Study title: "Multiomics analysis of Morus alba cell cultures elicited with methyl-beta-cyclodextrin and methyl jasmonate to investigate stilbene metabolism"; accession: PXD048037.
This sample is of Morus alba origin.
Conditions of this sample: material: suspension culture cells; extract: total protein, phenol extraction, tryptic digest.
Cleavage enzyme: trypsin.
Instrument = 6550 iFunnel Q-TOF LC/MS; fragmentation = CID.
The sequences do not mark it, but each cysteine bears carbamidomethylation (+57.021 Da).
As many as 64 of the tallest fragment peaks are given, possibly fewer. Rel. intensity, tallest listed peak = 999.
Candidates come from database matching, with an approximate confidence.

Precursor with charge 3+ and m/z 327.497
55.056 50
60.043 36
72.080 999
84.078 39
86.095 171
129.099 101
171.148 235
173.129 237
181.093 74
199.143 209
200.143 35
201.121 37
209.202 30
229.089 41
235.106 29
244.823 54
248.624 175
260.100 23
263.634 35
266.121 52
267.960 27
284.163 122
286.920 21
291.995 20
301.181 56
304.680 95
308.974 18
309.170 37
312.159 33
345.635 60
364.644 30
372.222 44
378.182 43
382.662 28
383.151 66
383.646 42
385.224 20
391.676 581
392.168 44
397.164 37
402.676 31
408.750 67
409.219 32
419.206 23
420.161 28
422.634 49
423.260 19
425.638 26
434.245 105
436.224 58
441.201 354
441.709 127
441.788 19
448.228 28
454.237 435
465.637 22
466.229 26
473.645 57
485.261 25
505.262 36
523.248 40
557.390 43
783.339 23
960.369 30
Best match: VVCHFYR
Match confidence: tentative
Interpreted peaks: 72.080 (imm. V) | 171.148 (a2) | 199.143 (b2) | 248.624 (b4++) | 391.676 (y5++) | 397.164 (int(VCH)) | 441.201 (y6++)